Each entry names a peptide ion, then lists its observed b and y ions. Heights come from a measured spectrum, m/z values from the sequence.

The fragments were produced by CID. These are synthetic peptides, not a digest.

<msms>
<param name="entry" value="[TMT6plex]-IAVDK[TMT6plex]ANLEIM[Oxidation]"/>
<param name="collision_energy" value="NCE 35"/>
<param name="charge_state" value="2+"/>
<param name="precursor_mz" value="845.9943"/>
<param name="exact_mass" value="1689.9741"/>
<peaks>
<ion mz="279.14" intensity="1" label="y2"/>
<ion mz="343.25" intensity="4" label="b1"/>
<ion mz="414.29" intensity="5" label="b2"/>
<ion mz="493.33" intensity="2" label="b5(2+)"/>
<ion mz="513.36" intensity="4" label="b3"/>
<ion mz="528.84" intensity="2" label="b6(2+)"/>
<ion mz="585.87" intensity="12" label="b7(2+)"/>
<ion mz="628.39" intensity="30" label="b4"/>
<ion mz="642.41" intensity="12" label="b8(2+)"/>
<ion mz="706.93" intensity="97" label="b9(2+)"/>
<ion mz="763.47" intensity="100" label="b10(2+)"/>
<ion mz="985.64" intensity="2" label="b5"/>
<ion mz="1056.68" intensity="4" label="b6"/>
<ion mz="1063.60" intensity="15" label="y7"/>
<ion mz="1170.72" intensity="2" label="b7"/>
<ion mz="1178.63" intensity="4" label="y8"/>
<ion mz="1277.70" intensity="2" label="y9"/>
<ion mz="1283.81" intensity="4" label="b8"/>
<ion mz="1348.73" intensity="5" label="y10"/>
<ion mz="1412.85" intensity="4" label="b9"/>
<ion mz="1525.94" intensity="1" label="b10"/>
</peaks>
</msms>

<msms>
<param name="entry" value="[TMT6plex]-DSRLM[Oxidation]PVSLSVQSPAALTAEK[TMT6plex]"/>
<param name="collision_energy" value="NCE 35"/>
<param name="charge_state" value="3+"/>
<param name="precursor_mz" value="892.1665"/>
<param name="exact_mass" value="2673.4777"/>
<peaks>
<ion mz="345.20" intensity="16" label="b1"/>
<ion mz="376.28" intensity="21" label="y1"/>
<ion mz="473.25" intensity="2" label="b6(2+)"/>
<ion mz="505.32" intensity="23" label="y2"/>
<ion mz="515.31" intensity="14" label="y8(2+)"/>
<ion mz="522.79" intensity="2" label="b7(2+)"/>
<ion mz="558.83" intensity="5" label="y9(2+)"/>
<ion mz="566.31" intensity="5" label="b8(2+)"/>
<ion mz="576.36" intensity="35" label="y3"/>
<ion mz="622.85" intensity="9" label="b9(2+)"/>
<ion mz="666.36" intensity="21" label="b10(2+)"/>
<ion mz="677.40" intensity="65" label="y4"/>
<ion mz="701.41" intensity="7" label="b4"/>
<ion mz="715.90" intensity="14" label="b11(2+)"/>
<ion mz="772.45" intensity="5" label="y13(2+)"/>
<ion mz="779.93" intensity="42" label="b12(2+)"/>
<ion mz="790.49" intensity="44" label="y5"/>
<ion mz="815.96" intensity="5" label="y14(2+)"/>
<ion mz="823.44" intensity="49" label="b13(2+)"/>
<ion mz="848.45" intensity="14" label="b5"/>
<ion mz="861.52" intensity="35" label="y6"/>
<ion mz="865.50" intensity="21" label="y15(2+)"/>
<ion mz="907.49" intensity="21" label="b15(2+)"/>
<ion mz="914.02" intensity="5" label="y16(2+)"/>
<ion mz="932.56" intensity="19" label="y7"/>
<ion mz="943.01" intensity="49" label="b16(2+)"/>
<ion mz="945.50" intensity="2" label="b6"/>
<ion mz="999.55" intensity="47" label="b17(2+)"/>
<ion mz="1029.61" intensity="100" label="y8"/>
<ion mz="1044.57" intensity="9" label="b7"/>
<ion mz="1050.07" intensity="12" label="b18(2+)"/>
<ion mz="1085.59" intensity="12" label="b19(2+)"/>
<ion mz="1116.65" intensity="42" label="y9"/>
<ion mz="1131.60" intensity="2" label="b8"/>
<ion mz="1150.11" intensity="16" label="b20(2+)"/>
<ion mz="1165.65" intensity="28" label="y20(2+)"/>
<ion mz="1244.69" intensity="23" label="b9"/>
<ion mz="1331.72" intensity="2" label="b10"/>
<ion mz="1343.77" intensity="5" label="y11"/>
<ion mz="1430.79" intensity="9" label="b11"/>
<ion mz="1558.85" intensity="5" label="b12"/>
<ion mz="1645.88" intensity="7" label="b13"/>
</peaks>
</msms>

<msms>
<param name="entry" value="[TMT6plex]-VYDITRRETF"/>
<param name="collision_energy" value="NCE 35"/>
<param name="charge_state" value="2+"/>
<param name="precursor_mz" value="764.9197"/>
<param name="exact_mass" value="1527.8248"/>
<peaks>
<ion mz="329.24" intensity="10" label="b1"/>
<ion mz="405.22" intensity="1" label="y6(2+)"/>
<ion mz="461.76" intensity="8" label="y7(2+)"/>
<ion mz="489.28" intensity="4" label="b6(2+)"/>
<ion mz="492.30" intensity="6" label="b2"/>
<ion mz="519.27" intensity="2" label="y8(2+)"/>
<ion mz="552.28" intensity="11" label="y4"/>
<ion mz="567.34" intensity="35" label="b7(2+)"/>
<ion mz="600.80" intensity="13" label="y9(2+)"/>
<ion mz="607.33" intensity="100" label="b3"/>
<ion mz="631.86" intensity="24" label="b8(2+)"/>
<ion mz="682.38" intensity="41" label="b9(2+)"/>
<ion mz="708.38" intensity="5" label="y5"/>
<ion mz="720.41" intensity="18" label="b4"/>
<ion mz="809.43" intensity="2" label="y6"/>
<ion mz="821.46" intensity="4" label="b5"/>
<ion mz="922.51" intensity="58" label="y7"/>
<ion mz="977.56" intensity="7" label="b6"/>
<ion mz="1037.54" intensity="3" label="y8"/>
<ion mz="1200.60" intensity="4" label="y9"/>
</peaks>
</msms>

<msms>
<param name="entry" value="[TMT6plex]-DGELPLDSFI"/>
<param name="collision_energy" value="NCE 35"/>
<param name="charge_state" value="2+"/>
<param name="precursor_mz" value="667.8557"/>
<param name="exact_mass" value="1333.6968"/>
<peaks>
<ion mz="279.17" intensity="7" label="y2"/>
<ion mz="366.20" intensity="4" label="y3"/>
<ion mz="481.23" intensity="7" label="y4"/>
<ion mz="531.26" intensity="7" label="b3"/>
<ion mz="594.31" intensity="7" label="y5"/>
<ion mz="644.35" intensity="100" label="b4"/>
<ion mz="691.37" intensity="59" label="y6"/>
<ion mz="804.45" intensity="7" label="y7"/>
<ion mz="854.48" intensity="22" label="b6"/>
<ion mz="969.51" intensity="15" label="b7"/>
<ion mz="1056.54" intensity="33" label="b8"/>
<ion mz="1203.61" intensity="4" label="b9"/>
</peaks>
</msms>

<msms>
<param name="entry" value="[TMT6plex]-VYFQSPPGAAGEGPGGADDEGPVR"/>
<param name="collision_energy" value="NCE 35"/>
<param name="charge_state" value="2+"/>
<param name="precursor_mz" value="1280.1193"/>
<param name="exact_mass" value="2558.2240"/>
<peaks>
<ion mz="428.26" intensity="23" label="y4"/>
<ion mz="492.30" intensity="29" label="b2"/>
<ion mz="557.30" intensity="60" label="y5"/>
<ion mz="639.37" intensity="27" label="b3"/>
<ion mz="656.79" intensity="10" label="y14(2+)"/>
<ion mz="672.33" intensity="44" label="y6"/>
<ion mz="756.34" intensity="1" label="y17(2+)"/>
<ion mz="767.43" intensity="71" label="b4"/>
<ion mz="787.36" intensity="3" label="y7"/>
<ion mz="853.39" intensity="26" label="y19(2+)"/>
<ion mz="854.46" intensity="100" label="b5"/>
<ion mz="858.40" intensity="4" label="y8"/>
<ion mz="915.42" intensity="9" label="y9"/>
<ion mz="951.51" intensity="4" label="b6"/>
<ion mz="972.44" intensity="9" label="y10"/>
<ion mz="1034.47" intensity="7" label="y22(2+)"/>
<ion mz="1069.49" intensity="17" label="y11"/>
<ion mz="1105.59" intensity="8" label="b8"/>
<ion mz="1126.51" intensity="76" label="y12"/>
<ion mz="1176.63" intensity="23" label="b9"/>
<ion mz="1247.66" intensity="23" label="b10"/>
<ion mz="1255.55" intensity="4" label="y13"/>
<ion mz="1304.68" intensity="5" label="b11"/>
<ion mz="1312.58" intensity="27" label="y14"/>
<ion mz="1383.61" intensity="21" label="y15"/>
<ion mz="1433.73" intensity="40" label="b12"/>
<ion mz="1454.65" intensity="8" label="y16"/>
<ion mz="1490.75" intensity="10" label="b13"/>
<ion mz="1511.67" intensity="33" label="y17"/>
<ion mz="1587.80" intensity="2" label="b14"/>
<ion mz="1608.72" intensity="21" label="y18"/>
<ion mz="1644.82" intensity="3" label="b15"/>
<ion mz="1701.84" intensity="2" label="b16"/>
<ion mz="1705.78" intensity="99" label="y19"/>
<ion mz="1772.88" intensity="4" label="b17"/>
<ion mz="1792.81" intensity="30" label="y20"/>
<ion mz="1887.91" intensity="24" label="b18"/>
<ion mz="1920.87" intensity="1" label="y21"/>
</peaks>
</msms>